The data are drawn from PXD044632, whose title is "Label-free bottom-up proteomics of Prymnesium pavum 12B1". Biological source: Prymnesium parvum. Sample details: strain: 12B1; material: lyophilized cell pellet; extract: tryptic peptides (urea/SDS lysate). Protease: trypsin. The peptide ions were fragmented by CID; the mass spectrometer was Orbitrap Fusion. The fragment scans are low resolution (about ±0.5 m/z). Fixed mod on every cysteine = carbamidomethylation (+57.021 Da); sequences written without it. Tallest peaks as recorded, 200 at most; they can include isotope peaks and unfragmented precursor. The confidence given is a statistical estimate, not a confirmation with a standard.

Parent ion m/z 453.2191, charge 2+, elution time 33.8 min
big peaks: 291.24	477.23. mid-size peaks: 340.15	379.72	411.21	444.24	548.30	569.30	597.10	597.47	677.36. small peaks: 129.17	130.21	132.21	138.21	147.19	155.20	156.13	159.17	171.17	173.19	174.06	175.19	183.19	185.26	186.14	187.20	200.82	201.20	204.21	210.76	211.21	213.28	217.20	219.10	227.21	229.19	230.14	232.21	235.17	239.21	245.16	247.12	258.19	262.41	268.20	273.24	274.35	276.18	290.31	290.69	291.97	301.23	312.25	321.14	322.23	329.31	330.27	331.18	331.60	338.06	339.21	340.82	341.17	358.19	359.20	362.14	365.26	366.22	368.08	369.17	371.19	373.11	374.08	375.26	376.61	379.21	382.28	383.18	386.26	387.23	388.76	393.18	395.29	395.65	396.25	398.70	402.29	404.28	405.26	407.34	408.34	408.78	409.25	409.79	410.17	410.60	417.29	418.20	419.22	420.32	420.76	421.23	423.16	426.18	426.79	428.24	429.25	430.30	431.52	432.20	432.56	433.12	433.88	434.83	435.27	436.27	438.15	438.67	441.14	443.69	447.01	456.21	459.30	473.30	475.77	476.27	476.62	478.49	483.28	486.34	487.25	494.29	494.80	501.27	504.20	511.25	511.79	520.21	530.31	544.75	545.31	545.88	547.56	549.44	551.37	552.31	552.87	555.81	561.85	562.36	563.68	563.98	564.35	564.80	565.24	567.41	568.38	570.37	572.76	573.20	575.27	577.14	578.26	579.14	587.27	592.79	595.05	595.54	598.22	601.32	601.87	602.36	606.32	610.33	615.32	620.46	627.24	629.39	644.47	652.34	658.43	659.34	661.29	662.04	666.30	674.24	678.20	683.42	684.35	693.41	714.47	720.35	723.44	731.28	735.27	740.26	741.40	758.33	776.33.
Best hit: EVEAWSGK - high, 99%
PTMs: none
Chemical formula: C40H60N10O14
Theoretical neutral mass: 904.4290 Da
Precursor mass error: -6.0 ppm
Matched intensity: 63%
Cleavages seen: 5 of 7
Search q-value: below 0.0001
Ion assignments: 201.20 a2, 204.21 y2, 211.21 b2-H2O, 229.19 b2, 291.24 y3, 339.21 y6^2, 340.15 b3-H2O, 379.72 y7-H2O^2, 411.21 b4-H2O, 444.24 p-H2O^2, 477.23 y4, 548.30 y5, 549.44 y5 iso1, 677.36 y6, 678.20 y6 iso1, 684.35 b6-H2O